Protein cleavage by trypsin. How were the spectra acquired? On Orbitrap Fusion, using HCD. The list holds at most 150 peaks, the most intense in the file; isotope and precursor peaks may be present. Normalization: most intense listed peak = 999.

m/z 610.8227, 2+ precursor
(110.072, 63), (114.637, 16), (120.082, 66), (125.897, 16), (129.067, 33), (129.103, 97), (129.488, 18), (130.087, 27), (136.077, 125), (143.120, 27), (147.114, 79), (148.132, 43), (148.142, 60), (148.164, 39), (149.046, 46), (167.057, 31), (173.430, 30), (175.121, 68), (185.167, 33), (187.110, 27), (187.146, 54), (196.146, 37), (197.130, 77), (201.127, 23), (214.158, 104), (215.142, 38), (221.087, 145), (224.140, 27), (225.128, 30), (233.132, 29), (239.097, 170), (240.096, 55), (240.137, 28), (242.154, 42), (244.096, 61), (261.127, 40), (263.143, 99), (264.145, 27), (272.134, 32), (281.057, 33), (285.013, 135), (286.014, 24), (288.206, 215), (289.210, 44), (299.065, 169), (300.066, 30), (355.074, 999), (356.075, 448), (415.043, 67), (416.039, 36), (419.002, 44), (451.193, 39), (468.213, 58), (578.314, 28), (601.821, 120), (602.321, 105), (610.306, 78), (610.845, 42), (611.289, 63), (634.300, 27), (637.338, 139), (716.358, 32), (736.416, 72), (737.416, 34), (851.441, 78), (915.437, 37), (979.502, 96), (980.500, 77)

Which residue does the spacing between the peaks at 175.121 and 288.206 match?
The two peaks differ by 113.085; this matches leucine or isoleucine (L/I), residue mass 113.084.

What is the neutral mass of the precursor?
It is 1219.631 Da, since (m/z − 1.00728) × 2 gives that value.

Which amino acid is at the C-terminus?
Arginine (R).

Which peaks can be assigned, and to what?
immonium F = 120.082; y1 = 175.121; a2 = 214.158; b2-H2O = 224.140; b2-NH3 = 225.128; b2 = 242.154; y2 = 288.206; y2 isotope = 289.210; b4-NH3 = 468.213; prec-H2O^2+ = 601.821; prec-H2O^2+ isotope = 602.321; y5 = 637.338; y6 = 736.416; y6 isotope = 737.416; y7 = 851.441; b8-H2O = 915.437; y8 = 979.502; y8 isotope = 980.500

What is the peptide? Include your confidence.
QIQDVSFDIR (0.99)

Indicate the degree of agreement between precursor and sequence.
Calculated m/z 610.8171 implies an error of +9.1 ppm.

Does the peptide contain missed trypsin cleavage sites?
Zero.

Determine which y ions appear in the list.
y1, y2, y5, y6, y7 and y8.

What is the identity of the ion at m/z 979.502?
The peak at m/z 979.502 belongs to y8, i.e. the last 8 residues (QDVSFDIR), charge 1+.